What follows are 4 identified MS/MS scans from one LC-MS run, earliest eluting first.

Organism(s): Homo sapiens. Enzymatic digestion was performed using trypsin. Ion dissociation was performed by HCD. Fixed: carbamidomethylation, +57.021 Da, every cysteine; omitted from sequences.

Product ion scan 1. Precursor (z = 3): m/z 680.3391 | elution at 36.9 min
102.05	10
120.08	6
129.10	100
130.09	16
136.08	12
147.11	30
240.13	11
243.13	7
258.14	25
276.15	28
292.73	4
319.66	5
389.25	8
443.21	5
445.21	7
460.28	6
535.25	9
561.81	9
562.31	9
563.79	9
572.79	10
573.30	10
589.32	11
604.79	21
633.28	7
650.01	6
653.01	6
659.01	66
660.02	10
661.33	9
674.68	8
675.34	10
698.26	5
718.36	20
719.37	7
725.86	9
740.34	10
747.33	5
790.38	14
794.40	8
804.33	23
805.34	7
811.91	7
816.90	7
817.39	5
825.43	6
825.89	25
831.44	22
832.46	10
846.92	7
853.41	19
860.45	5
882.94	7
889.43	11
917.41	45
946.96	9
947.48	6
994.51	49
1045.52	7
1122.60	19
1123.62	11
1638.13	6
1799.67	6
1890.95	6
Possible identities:
1) AM[Oxidation]REENGLKYIEEAIEK - 0.99
Modifications: oxidation on M2; Formula: C87H143N23O31S; Share of listed intensity explained: 73%; Order taken from the database: A1-E5, N6-G7
Peak assignments: y1 at 147.11 | y2 at 276.15 | y3 at 389.25 | y4 at 460.28 | y5 at 589.32 | y6 at 718.36 | y7 at 831.44 | y8 at 994.51 | y9 at 1122.60 | y9²⁺ at 561.81 | b5 at 633.28 | b7 at 804.33 | b8 at 917.41 | b9 at 1045.52 | b10²⁺ at 604.79 | b11²⁺ at 661.33 | b12²⁺ at 725.86 | b13²⁺ at 790.38 | b14²⁺ at 825.89 | b16²⁺ at 946.96 | y1-H2O at 129.10 | y1-NH3 at 130.09 | y2-H2O at 258.14 | b8-CH4SO at 853.41 | b14-H2O²⁺ at 816.90 | b14-NH3²⁺ at 817.39 | p-CH4SO³⁺ at 659.01 | int IE at 243.13 | int IEEA at 443.21 | imm(E) at 102.05 | imm(Y) at 136.08 | y9²⁺ iso1 at 562.31

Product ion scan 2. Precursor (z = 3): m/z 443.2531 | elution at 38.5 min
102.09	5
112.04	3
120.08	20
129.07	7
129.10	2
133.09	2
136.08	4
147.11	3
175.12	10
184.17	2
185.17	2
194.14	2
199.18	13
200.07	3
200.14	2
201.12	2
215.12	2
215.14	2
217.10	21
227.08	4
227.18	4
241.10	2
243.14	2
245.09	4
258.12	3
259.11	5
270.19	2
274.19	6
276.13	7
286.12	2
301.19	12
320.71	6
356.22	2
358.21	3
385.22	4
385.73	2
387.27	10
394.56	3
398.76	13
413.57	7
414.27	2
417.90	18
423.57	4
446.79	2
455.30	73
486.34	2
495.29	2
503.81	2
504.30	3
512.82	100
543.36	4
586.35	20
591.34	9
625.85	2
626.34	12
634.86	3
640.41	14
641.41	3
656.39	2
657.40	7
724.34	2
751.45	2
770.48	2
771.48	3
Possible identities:
1) [Acetyl]-NFDLRPGVIVR - 0.99
Modifications: acetylation on the N-terminus; Formula: C60H98N18O16; Share of listed intensity explained: 61%; Order taken from the database: none
Peak assignments: y1 at 175.12 | y2 at 274.19 | y3 at 387.27 | y3²⁺ at 194.14 | y4 at 486.34 | y5 at 543.36 | y6 at 640.41 | y6²⁺ at 320.71 | y7²⁺ at 398.76 | y8²⁺ at 455.30 | y9²⁺ at 512.82 | y10²⁺ at 586.35 | y8-NH3²⁺ at 446.79 | y9-H2O²⁺ at 503.81 | y9-NH3²⁺ at 504.30 | b2-H2O at 286.12 | a1 at 129.07 | a2 at 276.13 | int LR at 270.19 | int DLR at 385.22 | imm(F) at 120.08

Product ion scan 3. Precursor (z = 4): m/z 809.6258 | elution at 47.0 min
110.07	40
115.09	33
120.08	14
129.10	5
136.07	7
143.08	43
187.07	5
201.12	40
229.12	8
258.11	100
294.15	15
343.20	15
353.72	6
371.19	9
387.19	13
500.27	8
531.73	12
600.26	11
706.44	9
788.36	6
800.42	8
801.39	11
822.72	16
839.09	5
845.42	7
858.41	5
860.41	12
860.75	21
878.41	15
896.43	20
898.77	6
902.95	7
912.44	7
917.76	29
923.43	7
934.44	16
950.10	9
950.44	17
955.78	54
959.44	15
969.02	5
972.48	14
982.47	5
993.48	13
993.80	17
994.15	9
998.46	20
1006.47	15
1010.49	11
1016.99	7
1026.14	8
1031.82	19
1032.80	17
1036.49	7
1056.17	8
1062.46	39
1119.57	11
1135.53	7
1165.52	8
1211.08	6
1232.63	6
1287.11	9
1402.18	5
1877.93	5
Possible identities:
1) AADLNGDLTATREEFTAFLHPEEFEHM[Oxidation]K - 0.90
Modifications: oxidation on M27; Formula: C142H211N37O48S; Share of listed intensity explained: 62%; Order taken from the database: T9-L19, P21-H26, M27-K28
Peak assignments: y2 at 294.15 | y8 at 1062.46 | y8²⁺ at 531.73 | y9²⁺ at 600.26 | y20³⁺ at 822.72 | y21³⁺ at 860.41 | y22³⁺ at 898.77 | y23³⁺ at 917.76 | y24³⁺ at 955.78 | y25³⁺ at 993.48 | y26³⁺ at 1031.82 | b2 at 143.08 | b3 at 258.11 | b4 at 371.19 | y1-H2O at 129.10 | y8-CH4SO at 998.46 | b19-NH3²⁺ at 1010.49 | a2 at 115.09 | int AD at 187.07 | int DL-CO at 201.12 | int DL at 229.12 | int GDLT at 387.19 | imm(H) at 110.07 | imm(F) at 120.08 | y21³⁺ iso1 at 860.75

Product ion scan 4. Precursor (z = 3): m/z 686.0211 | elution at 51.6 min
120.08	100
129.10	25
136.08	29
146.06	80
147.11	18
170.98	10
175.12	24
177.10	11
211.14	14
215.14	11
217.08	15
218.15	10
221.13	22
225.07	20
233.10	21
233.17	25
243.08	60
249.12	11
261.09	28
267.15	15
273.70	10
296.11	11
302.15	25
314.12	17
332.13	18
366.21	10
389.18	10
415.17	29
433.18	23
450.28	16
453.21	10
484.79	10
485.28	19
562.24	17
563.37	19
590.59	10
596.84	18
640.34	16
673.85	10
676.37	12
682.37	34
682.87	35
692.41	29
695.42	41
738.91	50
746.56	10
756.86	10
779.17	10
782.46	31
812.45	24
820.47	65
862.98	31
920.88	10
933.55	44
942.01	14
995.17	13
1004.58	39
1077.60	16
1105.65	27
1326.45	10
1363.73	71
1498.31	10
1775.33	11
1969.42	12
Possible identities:
1) [Acetyl]-MSATFIGNSTAIQELFKR - 0.99
Modifications: acetylation on the N-terminus; Formula: C91H146N24O28S; Share of listed intensity explained: 65%; Order taken from the database: G7-N8, F16-K17
Peak assignments: y1 at 175.12 | y3 at 450.28 | y4 at 563.37 | y5 at 692.41 | y6 at 820.47 | y7 at 933.55 | y8 at 1004.58 | y9 at 1105.65 | y10²⁺ at 596.84 | y12 at 1363.73 | y12²⁺ at 682.37 | y13²⁺ at 738.91 | y14²⁺ at 812.45 | y15²⁺ at 862.98 | y17²⁺ at 942.01 | b2 at 261.09 | b3 at 332.13 | b4 at 433.18 | y12-NH3²⁺ at 673.85 | b2-H2O at 243.08 | b3-H2O at 314.12 | b4-H2O at 415.17 | b5-H2O at 562.24 | a1 at 146.06 | a2 at 233.10 | int TF-CO at 221.13 | int TF at 249.12 | imm(F) at 120.08 | y12²⁺ iso1 at 682.87